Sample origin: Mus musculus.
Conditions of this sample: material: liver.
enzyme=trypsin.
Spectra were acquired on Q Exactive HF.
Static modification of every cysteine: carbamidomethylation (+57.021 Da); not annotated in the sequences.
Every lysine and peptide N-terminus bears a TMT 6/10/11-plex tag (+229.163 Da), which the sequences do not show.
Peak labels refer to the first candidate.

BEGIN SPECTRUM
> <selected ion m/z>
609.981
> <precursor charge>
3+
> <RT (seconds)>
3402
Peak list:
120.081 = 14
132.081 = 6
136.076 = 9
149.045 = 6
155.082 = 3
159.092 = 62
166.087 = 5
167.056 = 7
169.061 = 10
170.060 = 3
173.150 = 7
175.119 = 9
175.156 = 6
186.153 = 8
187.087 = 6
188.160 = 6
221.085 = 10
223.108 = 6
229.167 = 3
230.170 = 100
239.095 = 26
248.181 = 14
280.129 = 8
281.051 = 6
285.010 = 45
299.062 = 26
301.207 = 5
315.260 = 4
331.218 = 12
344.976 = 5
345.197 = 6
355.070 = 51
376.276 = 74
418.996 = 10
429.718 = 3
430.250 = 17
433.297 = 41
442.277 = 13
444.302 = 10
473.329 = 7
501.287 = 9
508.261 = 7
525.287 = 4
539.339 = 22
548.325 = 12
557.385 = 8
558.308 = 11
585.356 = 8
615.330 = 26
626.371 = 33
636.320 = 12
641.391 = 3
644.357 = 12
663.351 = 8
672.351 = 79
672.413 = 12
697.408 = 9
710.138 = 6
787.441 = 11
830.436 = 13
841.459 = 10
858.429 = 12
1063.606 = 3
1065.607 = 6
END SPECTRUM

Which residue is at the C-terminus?
K, that is, lysine.

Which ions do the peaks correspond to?
376.28 y1 +K, 539.34 y2 +Y, 626.37 y3 +S, 697.41 y4 +A, 841.46 y6 +GS, 301.21 b1 +A, 430.25 b2 +E, 501.29 b3 +A, 558.31 b4 +G, 615.33 b5 +G, 672.35 b6 +G, 858.43 b7 +W, 644.36 a6, 830.44 a7, 136.08 imm. Y, 159.09 imm. W, 230.17 whole tag

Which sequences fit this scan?
1. AEAGGGWEGSASYK	high

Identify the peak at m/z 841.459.
The signal at m/z 841.459 corresponds to y6, namely the last 6 residues (GSASYK), charge 1+.

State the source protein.
WW domain-binding protein 2 (Wbp2, P97765), residues 98 to 111.

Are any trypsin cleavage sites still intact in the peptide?
None.

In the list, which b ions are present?
b1, b2, b3, b4, b5, b6 and b7.